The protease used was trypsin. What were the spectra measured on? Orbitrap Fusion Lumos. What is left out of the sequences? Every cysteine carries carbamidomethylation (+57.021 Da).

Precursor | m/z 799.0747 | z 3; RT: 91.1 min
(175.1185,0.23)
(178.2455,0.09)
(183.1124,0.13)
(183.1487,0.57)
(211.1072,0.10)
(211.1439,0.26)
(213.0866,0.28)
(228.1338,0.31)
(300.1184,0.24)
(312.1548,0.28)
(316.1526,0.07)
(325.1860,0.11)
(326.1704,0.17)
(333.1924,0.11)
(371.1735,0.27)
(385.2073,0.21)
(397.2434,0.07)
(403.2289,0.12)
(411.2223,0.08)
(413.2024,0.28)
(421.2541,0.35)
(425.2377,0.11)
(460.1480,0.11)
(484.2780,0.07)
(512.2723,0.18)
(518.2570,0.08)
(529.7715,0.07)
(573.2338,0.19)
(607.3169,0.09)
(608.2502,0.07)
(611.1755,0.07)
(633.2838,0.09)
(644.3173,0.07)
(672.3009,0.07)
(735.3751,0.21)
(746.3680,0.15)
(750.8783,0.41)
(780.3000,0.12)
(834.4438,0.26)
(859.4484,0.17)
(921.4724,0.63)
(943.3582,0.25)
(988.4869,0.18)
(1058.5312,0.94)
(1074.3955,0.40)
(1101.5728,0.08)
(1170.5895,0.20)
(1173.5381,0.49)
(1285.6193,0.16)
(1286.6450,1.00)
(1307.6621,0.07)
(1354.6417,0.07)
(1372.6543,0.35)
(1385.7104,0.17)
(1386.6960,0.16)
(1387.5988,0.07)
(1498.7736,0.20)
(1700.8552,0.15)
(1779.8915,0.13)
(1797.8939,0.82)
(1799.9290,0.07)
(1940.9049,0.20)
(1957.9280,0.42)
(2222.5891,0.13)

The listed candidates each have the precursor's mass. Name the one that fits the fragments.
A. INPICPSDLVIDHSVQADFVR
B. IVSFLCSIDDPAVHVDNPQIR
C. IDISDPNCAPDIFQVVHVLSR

The answer is A, INPICPSDLVIDHSVQADFVR. b and y ions with a match: 15 for A, 1 for B and 1 for C.

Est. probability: 99%
Fragment assignments: 175.1185 (y1), 421.2541 (y3), 607.3169 (y5), 735.3751 (y6), 834.4438 (y7), 921.4724 (y8), 1058.5312 (y9), 529.7715 (y9++), 1286.6450 (y11), 1385.7104 (y12), 1700.8552 (y15), 1797.8939 (y16), 1957.9280 (y17), 228.1338 (b2), 325.1860 (b3), 1779.8915 (y16-H2O), 1940.9049 (y17-NH3), 211.1072 (b2-NH3), 183.1487 (PI-CO internal), 211.1439 (PI internal), 300.1184 (PSD internal), 371.1735 (PIC internal), 413.2024 (PSDL internal), 460.1480 (CPSD internal), 512.2723 (PSDLV internal)